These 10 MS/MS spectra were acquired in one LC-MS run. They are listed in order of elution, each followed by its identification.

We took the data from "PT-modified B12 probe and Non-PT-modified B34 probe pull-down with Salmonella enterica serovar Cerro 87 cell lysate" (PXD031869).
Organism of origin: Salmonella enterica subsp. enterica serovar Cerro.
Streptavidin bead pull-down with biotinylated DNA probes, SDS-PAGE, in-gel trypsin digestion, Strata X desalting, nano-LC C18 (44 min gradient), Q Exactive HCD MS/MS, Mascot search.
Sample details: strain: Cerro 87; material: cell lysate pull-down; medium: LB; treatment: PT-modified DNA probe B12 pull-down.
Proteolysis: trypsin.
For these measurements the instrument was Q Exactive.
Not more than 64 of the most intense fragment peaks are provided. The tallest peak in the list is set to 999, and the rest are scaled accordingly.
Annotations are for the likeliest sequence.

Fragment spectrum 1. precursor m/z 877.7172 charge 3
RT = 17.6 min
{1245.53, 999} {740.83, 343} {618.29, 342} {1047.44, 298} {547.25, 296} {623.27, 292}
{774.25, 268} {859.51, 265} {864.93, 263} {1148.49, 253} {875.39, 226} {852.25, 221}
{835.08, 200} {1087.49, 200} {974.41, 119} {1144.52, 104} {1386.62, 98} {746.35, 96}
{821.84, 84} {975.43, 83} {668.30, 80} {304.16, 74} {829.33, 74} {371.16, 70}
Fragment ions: y2 +ER 304.16 | y5 +GGE 547.25 | y6 +A 618.29 | y7 +Q 746.35 | y8 +E 875.39 | y10 +GD 1047.44 | y11 +T 1148.49 | y12 +P 1245.53 | y12^2 623.27 | b9 974.41 | b10 +L 1087.49 | b11 +G 1144.52 | b13 +NQ 1386.62 | internal-PTGD 371.16
Likeliest peptide: KDEPSQSSDLGNQPTGDEQAGGEER - 0.90
PTMs: none | Stretches of unproven order: K1-D9, N12-Q13, G16-D17, G21-E23, E24-R25

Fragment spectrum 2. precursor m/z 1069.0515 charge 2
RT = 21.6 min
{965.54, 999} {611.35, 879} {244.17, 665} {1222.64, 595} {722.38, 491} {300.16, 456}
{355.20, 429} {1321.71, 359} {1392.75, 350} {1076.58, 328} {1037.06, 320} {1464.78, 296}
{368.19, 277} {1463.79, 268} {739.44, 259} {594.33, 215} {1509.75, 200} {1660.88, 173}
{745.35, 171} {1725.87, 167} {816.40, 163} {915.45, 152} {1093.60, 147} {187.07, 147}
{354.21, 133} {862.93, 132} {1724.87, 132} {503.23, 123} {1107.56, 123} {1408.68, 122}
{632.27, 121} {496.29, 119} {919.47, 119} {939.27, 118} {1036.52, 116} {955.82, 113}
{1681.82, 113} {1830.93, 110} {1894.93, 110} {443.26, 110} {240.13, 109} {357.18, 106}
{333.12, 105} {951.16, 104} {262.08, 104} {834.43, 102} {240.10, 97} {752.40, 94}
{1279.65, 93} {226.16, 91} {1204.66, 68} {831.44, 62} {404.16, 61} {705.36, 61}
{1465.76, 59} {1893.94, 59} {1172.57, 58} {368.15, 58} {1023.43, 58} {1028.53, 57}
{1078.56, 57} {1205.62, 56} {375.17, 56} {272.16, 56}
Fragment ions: y2 +PK 244.17 | y4 +AQ 443.26 | y6 +PA 611.35 | y7 +K 739.44 | y9 +PE 965.54 | y10 +Q 1093.60 | y11 +E 1222.64 | y12 +V 1321.71 | y13 +A 1392.75 | y14 +A 1463.79 | y16^2 +GM[Oxidation] 834.43 | y17 +G 1724.87 | y17^2 862.93 | y18^2 +L 919.47 | b2 +GE 187.07 | b3 +I 300.16 | b8 745.35 | b9 +A 816.40 | b10 +V 915.45 | b12 +EQ 1172.57 | b19 1893.94 | y2-18 226.16 | y3-18 354.21 | y3-17 355.20 | y6-17 594.33 | y10-17 1076.58 | y11-17 1205.62 | b9-64 752.40 | b15-17 1509.75 | a3 272.16 | internal-PAA 240.13 | internal-GGM[Oxidation] 262.08 | internal-GGM[Oxidation]A 333.12 | internal-VEQ 357.18 | internal-PAAQ 368.19 | internal-LGGM[Oxidation] 375.17 | y14 iso1 1464.78 | y17 iso1 1725.87 | b19 iso1 1894.93
Likeliest peptide: GEILGGM[Oxidation]AAVEQPEKPAAQPK - 0.99
PTMs: oxidation on M7 | Stretches of unproven order: G1-E2, G6-M7, P13-E14, P16-A17, A18-Q19, P20-K21

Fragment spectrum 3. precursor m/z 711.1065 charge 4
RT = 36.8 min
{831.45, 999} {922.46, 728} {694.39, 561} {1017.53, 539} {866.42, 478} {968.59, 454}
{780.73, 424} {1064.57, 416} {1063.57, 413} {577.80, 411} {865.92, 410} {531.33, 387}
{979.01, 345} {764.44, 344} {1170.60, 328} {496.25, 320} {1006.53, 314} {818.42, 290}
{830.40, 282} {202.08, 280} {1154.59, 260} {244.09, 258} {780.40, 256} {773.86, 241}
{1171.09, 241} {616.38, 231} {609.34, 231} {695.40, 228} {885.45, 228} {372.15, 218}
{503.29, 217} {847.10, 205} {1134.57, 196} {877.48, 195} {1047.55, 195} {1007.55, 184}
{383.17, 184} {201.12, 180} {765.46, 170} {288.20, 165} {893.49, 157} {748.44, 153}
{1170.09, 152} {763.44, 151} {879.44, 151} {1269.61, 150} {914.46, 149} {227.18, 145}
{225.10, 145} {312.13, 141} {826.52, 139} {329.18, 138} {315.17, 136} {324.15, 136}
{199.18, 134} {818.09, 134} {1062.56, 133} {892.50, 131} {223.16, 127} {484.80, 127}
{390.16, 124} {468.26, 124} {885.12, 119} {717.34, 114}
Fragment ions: y5 531.33 | y6 +Y 694.39 | y7 +H 831.45 | y8 +W 1017.53 | y9 +H 1154.59 | y9^2 577.80 | y10 +D 1269.61 | y12^2 +NY 773.86 | y13^2 +L 830.40 | y14^2 +A 865.92 | y15^2 +L 922.46 | y16^2 +I 979.01 | y17^2 +H 1047.55 | y19^2 +SS 1134.57 | y20^2 +A 1170.09 | y20^3 780.40 | y21^3 +I 818.09 | y22^3 +S 847.10 | y23^3 +N 885.12 | b4 390.16 | b4-18 372.15 | internal-IL-28 199.18 | internal-SI 201.12 | internal-SN 202.08 | internal-SH 225.10 | internal-IL 227.18 | internal-SSH 312.13 | internal-NSI 315.17 | internal-HW 324.15 | internal-ASSH 383.17 | y21^3 iso1 818.42 | y14^2 iso1 866.42 | y23^3 iso1 885.45 | y20^2 iso1 1170.60
Likeliest peptide: TSNSIASSHILALNYDHWHYSVVAR - 0.99
PTMs: none | Stretches of unproven order: T1-S2, N14-Y15, S21-R25
Probable co-eluting peptide: GEGLGNQFLTNIR (2+), giving b3 244.09 | y2 288.20 | y4 503.29 | y5 616.38 | y9 1062.56

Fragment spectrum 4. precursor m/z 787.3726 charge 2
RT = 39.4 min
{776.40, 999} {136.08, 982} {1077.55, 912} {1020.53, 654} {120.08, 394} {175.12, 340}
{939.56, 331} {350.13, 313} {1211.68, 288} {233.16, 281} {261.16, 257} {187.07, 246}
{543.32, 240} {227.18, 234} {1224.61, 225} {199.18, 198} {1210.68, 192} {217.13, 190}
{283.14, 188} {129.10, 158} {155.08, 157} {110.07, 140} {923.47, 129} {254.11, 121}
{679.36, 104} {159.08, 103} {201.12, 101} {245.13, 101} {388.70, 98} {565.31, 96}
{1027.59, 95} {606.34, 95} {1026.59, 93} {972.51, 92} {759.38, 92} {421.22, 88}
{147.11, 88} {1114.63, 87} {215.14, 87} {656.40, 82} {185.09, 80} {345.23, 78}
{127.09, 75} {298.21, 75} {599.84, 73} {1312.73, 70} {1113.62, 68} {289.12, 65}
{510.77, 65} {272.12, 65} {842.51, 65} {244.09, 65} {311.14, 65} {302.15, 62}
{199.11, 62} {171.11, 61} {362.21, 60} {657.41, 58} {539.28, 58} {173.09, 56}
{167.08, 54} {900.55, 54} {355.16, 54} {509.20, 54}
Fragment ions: y1 +R 175.12 | y3 +AV 345.23 | y5 +GY 565.31 | y6 +N 679.36 | y7 +P 776.40 | y7^2 388.70 | y8 +F 923.47 | y9 +P 1020.53 | y9^2 510.77 | y10 +G 1077.55 | y10^2 539.28 | y11 +F 1224.61 | b2 +GE 187.07 | b3 +Y 350.13 | y7-17 759.38 | a2 159.08 | internal-GP-28 127.09 | internal-GP 155.08 | internal-AV 171.11 | internal-PF-28 217.13 | internal-PF 245.13 | internal-YF-28 283.14 | internal-FGP 302.15 | internal-YF 311.14 | imm F 120.08 | imm Y 136.08
Likeliest peptide: GEYFGPFPNGYAVR - 0.99
PTMs: none | Stretches of unproven order: G1-E2, G10-Y11, A12-V13

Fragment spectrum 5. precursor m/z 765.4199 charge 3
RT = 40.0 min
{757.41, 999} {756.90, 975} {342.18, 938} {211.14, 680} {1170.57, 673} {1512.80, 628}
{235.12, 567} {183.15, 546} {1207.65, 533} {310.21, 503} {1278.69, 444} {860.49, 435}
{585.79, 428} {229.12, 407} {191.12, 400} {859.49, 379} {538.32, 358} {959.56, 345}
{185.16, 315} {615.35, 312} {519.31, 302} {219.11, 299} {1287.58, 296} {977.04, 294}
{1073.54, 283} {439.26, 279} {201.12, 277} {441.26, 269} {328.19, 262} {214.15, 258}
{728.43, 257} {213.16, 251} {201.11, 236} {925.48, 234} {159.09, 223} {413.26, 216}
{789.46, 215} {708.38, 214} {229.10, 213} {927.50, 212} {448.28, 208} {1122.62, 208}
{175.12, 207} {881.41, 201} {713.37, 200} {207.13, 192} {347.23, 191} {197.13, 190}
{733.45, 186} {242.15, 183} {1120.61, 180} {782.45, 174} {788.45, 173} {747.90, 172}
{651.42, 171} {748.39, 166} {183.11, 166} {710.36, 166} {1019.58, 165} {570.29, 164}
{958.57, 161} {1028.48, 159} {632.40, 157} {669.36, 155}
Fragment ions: y3 +TVK 347.23 | y4 +T 448.28 | y5 +A 519.31 | y6 +I 632.40 | y7 +T 733.45 | y10 +SAQ 1019.58 | y11 +T 1120.61 | y12 +S 1207.65 | y13 +A 1278.69 | y14^2 +H 708.38 | y15 +P 1512.80 | y15^2 756.90 | y18^2 +EVI 927.50 | y19^2 +V 977.04 | b2 +MP 229.10 | b3 +L 342.18 | b5 +VE 570.29 | b6 +V 669.36 | b7 +I 782.45 | y15-18^2 747.90 | y15-17^2 748.39 | a2 201.11 | internal-PLV 310.21 | internal-VEV 328.19 | internal-PLVE 439.26 | internal-PLVEV 538.32 | y15^2 iso1 757.41
Likeliest peptide: MPLVEVIPHASTSAQTIATTVK - 0.99
PTMs: none | Stretches of unproven order: M1-P2, S13-Q15, T20-K22

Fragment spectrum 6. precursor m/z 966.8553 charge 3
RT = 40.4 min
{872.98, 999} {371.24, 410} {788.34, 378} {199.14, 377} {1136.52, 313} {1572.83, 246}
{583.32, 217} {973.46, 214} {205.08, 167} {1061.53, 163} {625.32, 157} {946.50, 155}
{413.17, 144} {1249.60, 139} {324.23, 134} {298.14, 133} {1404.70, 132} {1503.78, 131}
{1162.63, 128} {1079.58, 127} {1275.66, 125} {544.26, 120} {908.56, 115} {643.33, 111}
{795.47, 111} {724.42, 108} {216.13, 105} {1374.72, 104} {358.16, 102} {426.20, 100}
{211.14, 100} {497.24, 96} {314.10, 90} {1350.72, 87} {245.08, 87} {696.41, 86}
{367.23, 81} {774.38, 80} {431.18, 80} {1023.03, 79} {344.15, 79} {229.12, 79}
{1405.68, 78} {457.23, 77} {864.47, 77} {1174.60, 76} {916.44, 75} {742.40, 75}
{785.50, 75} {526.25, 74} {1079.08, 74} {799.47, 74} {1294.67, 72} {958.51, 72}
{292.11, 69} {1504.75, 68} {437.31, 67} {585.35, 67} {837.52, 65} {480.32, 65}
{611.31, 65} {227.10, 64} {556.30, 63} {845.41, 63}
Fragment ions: y2 +GE 205.08 | y3 +S 292.11 | y8 788.34 | y9 +K 916.44 | y10 +G 973.46 | y11 +Y 1136.52 | y12 +I 1249.60 | y15 +PLL 1572.83 | y18^2 +QSK 958.51 | y21^2 +IAG 1079.08 | b2 +VV 199.14 | b5 +IDE 556.30 | b6 +S 643.33 | b7 +V 742.40 | b6-18 625.32 | internal-PEA 298.14 | internal-PLL 324.23 | internal-AGQS 344.15 | internal-IDE 358.16 | internal-PEAQ 426.20 | internal-DESV 431.18 | internal-PLLI 437.31 | internal-VIDE 457.23 | internal-PEAQA 497.24 | y21^2 iso1 1079.58
Likeliest peptide: VVIDESVIAGQSKPLLIYGKPEAQASGE - 0.90
PTMs: none | Stretches of unproven order: I3-E5, I8-G10, Q11-K13, P14-L16, P21-A25, G27-E28

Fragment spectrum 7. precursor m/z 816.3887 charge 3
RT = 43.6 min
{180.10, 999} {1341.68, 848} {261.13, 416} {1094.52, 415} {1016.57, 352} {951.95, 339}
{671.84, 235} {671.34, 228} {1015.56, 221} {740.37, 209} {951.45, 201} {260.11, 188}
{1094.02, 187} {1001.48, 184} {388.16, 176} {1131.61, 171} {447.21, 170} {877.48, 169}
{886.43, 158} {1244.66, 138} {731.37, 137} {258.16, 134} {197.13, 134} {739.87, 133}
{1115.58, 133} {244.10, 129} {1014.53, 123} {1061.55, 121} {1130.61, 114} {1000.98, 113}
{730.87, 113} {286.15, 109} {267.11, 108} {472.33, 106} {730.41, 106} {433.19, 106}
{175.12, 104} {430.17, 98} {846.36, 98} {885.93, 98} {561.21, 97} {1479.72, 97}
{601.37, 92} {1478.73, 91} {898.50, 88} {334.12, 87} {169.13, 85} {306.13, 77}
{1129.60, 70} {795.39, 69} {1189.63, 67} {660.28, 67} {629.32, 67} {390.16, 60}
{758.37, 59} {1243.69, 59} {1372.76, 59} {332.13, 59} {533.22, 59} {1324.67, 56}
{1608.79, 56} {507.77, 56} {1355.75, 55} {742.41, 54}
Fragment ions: y1 +R 175.12 | y4 +LAL 472.33 | y5 +E 601.37 | y6 +E 730.41 | y7 +F 877.48 | y8 +H 1014.53 | y8^2 507.77 | y9 +T 1115.58 | y11 +PE 1341.68 | y11^2 671.34 | y12 +H 1478.73 | y12^2 739.87 | y14^2 +YE 885.93 | y15^2 +M 951.45 | y16^2 +V 1000.98 | y17^2 +W 1094.02 | b2 +IM[Oxidation] 261.13 | b3 +W 447.21 | y12-18^2 730.87 | y12-17^2 731.37 | y13-18^2 795.39 | b2-64 197.13 | internal-YEH 430.17 | internal-M[Oxidation]WV 433.19 | internal-MYEH 561.21 | y11^2 iso1 671.84 | y12^2 iso1 740.37 | y14^2 iso1 886.43 | y15^2 iso1 951.95 | y16^2 iso1 1001.48 | y17^2 iso1 1094.52 | y12 iso1 1479.72
Likeliest peptide: IM[Oxidation]WVMYEHPETHFEELALR - 0.99
PTMs: oxidation on M2 | Stretches of unproven order: I1-M2, Y6-E7, P9-E10, L16-L18

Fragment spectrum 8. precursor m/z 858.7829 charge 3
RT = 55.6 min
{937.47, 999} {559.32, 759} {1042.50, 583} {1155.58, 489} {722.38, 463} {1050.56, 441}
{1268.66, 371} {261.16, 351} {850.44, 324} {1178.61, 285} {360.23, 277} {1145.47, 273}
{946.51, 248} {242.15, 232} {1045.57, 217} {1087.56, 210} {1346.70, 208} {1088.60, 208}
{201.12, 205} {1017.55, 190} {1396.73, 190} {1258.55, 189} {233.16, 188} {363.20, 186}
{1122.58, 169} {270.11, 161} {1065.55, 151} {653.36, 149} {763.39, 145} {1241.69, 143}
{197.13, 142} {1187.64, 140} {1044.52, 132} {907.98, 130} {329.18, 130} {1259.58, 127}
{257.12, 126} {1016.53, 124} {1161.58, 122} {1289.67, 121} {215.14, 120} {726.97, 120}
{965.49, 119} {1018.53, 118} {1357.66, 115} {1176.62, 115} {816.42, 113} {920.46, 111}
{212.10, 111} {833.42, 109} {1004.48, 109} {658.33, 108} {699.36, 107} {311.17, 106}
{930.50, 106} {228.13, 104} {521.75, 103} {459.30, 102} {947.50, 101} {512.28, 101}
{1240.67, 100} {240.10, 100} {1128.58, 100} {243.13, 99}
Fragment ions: y3 +STR 363.20 | y5 +PV 559.32 | y6 +Y 722.38 | y7 +Q 850.44 | y8 +S 937.47 | y9 +L 1050.56 | y10 +Q 1178.61 | b9 1042.50 | b9^2 521.75 | b10 +I 1155.58 | b11 +L 1268.66 | b12 +Q 1396.73 | y7-17 833.42 | y10-17 1161.58 | a11 1240.67 | internal-PV 197.13 | internal-LS 201.12 | internal-EI-28 215.14 | internal-LN 228.13 | internal-LQ 242.15 | internal-EI 243.13 | internal-QQ 257.12 | internal-QLS-18 311.17 | internal-QLS 329.18 | a11 iso1 1241.69
Likeliest peptide: VDLNRPMSEILQQLSQYPVSTR - 0.90
PTMs: none | Stretches of unproven order: V1-E9, P18-V19, S20-R22

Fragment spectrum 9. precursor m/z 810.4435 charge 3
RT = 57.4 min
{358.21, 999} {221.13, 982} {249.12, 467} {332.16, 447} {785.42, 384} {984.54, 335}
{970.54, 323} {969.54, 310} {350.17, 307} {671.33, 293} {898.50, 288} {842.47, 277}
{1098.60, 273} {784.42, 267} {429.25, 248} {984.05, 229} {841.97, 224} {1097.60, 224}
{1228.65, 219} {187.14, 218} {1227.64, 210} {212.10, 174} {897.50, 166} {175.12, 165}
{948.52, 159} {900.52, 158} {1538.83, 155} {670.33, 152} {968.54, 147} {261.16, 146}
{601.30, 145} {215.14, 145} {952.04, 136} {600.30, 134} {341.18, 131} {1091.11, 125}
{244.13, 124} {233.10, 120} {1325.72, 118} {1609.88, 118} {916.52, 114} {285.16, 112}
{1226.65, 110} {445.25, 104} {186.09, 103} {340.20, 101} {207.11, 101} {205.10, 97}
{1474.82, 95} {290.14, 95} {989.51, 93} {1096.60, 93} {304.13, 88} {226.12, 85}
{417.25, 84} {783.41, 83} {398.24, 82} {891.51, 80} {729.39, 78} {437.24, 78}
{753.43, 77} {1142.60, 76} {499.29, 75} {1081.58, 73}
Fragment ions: y2 +NK 261.16 | y3 +P 358.21 | y4 +A 429.25 | y8^2 445.25 | y14^2 785.42 | y15^2 +I 841.97 | y16^2 +V 891.51 | y17^2 +N 948.52 | y18^2 +A 984.05 | y20^2 +TI 1091.11 | b2 +TF 249.12 | b3 +T 350.17 | y2-17 244.13 | y3-18 340.20 | y3-17 341.18 | y17-64^2 916.52 | y18-64^2 952.04 | b3-18 332.16 | b7-18 729.39 | b11-17 1142.60 | a2 221.13 | internal-AN 186.09 | internal-TI-28 187.14 | internal-PN 212.10 | internal-TI 215.14 | internal-ANV 285.16 | internal-IANV 398.24 | y15^2 iso1 842.47 | y18^2 iso1 984.54
Likeliest peptide: TFTIANVIADLQRPTM[Oxidation]VLAPNK - 0.99
PTMs: oxidation on M16 | Stretches of unproven order: T1-F2, A9-P14, T15-L18, N21-K22

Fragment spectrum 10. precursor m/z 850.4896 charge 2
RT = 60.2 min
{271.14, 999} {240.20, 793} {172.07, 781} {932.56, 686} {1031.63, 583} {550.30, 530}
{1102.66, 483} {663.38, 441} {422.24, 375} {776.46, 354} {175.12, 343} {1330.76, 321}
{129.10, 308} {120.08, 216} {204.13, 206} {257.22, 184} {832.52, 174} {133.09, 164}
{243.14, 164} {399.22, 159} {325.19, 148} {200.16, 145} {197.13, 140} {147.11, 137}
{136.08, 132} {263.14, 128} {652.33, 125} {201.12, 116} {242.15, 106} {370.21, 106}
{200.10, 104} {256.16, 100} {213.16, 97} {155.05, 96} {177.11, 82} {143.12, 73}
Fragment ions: y1 +K 147.11 | y2 +G 204.13 | y4 +AF 422.24 | y6 +GA 550.30 | y7 +I 663.38 | y8 +I 776.46 | y10 +GV 932.56 | y11 +V 1031.63 | y12 +A 1102.66 | y14 +DL 1330.76 | b2 +GN 172.07 | b3 +V 271.14 | b4 +V 370.21 | y1-18 129.10 | b2-17 155.05 | b7-17 652.33 | a3 243.14 | internal-GAA 200.10 | internal-VI 213.16 | internal-IGA 242.15 | internal-VGV 256.16 | internal-VDLA 399.22 | imm F 120.08
Likeliest peptide: GNVVDLAVGVIIGAAFGK - 0.99
PTMs: none | Stretches of unproven order: G1-N2, D5-L6, G9-V10, G13-A14, A15-F16